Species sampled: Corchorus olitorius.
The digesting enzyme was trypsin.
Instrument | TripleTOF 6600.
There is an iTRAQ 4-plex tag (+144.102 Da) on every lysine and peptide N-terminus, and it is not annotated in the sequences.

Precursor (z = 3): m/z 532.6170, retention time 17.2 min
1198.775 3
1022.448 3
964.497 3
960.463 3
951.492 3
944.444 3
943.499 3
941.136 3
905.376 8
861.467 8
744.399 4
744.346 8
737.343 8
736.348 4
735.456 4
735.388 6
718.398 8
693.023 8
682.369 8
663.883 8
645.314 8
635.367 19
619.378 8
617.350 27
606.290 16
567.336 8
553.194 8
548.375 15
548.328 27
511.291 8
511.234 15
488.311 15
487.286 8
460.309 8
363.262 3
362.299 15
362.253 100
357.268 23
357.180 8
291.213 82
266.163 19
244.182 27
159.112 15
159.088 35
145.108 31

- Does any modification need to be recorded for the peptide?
  None.

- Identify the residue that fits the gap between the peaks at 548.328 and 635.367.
  The spacing of 87.039 matches serine (S), whose residue mass is 87.032.

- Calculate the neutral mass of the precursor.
  1594.829 Da, i.e. (m/z − 1.00728) × 3.

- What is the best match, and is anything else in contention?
  VIMETNESWAK 99%

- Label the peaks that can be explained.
  - y1 +K, 291.213
- y2 +A, 362.253
- y3 +W, 548.328
- y4 +S, 635.367
- b1 +V, 244.182
- b2 +I, 357.268
- b3 +M, 488.311
- b4 +E, 617.350
- b5 +T, 718.398
- y3-NH3²⁺, 266.163
- b7-H2O, 943.499
- b7-NH3, 944.444
- a3, 460.309
- whole tag, 145.108
- y2 13C, 363.262